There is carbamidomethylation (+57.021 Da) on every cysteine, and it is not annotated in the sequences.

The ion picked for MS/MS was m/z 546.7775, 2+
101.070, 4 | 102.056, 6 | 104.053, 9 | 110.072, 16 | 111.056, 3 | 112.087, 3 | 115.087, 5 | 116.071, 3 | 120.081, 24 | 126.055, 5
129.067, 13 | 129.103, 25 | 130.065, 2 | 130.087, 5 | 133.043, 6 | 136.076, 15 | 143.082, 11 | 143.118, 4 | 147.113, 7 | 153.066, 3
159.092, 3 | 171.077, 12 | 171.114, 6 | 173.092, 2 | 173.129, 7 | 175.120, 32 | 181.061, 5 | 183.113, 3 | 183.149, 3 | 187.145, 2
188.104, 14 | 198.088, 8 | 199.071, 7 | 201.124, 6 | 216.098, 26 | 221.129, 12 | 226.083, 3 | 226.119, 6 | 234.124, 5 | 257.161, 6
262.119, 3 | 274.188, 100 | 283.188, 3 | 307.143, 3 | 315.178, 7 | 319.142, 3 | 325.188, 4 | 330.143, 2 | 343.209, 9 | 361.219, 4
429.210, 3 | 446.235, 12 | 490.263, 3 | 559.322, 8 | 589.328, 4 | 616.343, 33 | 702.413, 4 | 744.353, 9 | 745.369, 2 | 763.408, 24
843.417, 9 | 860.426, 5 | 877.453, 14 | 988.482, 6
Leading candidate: NTNFGLGDVR (high)
Calculated mass: 1091.5360 Da
Precursor error: +4.1 ppm
Intensity explained: 56%
Protein match: CRISPR-associated protein Cas6 C-terminal domain-containing protein (HMPREF9195_00767, A0AA87TH16)
Residues: 298-307
Neutral mass: 1091.540 Da
Residues the ladder does not order: N1-T2, G7-D8
What each peak is: [(175.120, "y(1)"), (274.188, "y(2)"), (446.235, "y(4)"), (559.322, "y(5)"), (616.343, "y(6)"), (763.408, "y(7)"), (877.453, "y(8)"), (216.098, "b(2)"), (330.143, "b(3)"), (257.161, "y(2)-NH3"), (429.210, "y(4)-NH3"), (860.426, "y(8)-NH3"), (198.088, "b(2)-H2O"), (199.071, "b(2)-NH3"), (188.104, "a(2)"), (143.118, "internal GL-CO"), (171.114, "internal GL"), (234.124, "internal NF-CO"), (262.119, "internal NF"), (319.142, "internal NFG"), (112.087, "imm R-NH3"), (120.081, "imm F")]
Probably co-isolated: KVPQVSTPTLVEVSR, 3+, precursor 547.32. Ions: y(3) 361.219, y(4) 490.263, y(5) 589.328, y(6) 702.413

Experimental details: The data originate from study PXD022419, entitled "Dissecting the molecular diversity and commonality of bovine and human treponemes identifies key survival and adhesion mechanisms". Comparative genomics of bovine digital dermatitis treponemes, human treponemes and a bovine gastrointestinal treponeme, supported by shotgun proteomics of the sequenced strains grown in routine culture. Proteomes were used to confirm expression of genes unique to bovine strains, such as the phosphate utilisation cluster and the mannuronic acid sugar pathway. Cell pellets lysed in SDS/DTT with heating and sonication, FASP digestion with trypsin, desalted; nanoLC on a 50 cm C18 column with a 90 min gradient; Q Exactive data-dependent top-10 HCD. Experimental condition: material: cell pellet. Proteins were cut into peptides with trypsin. Instrument of acquisition: Q Exactive.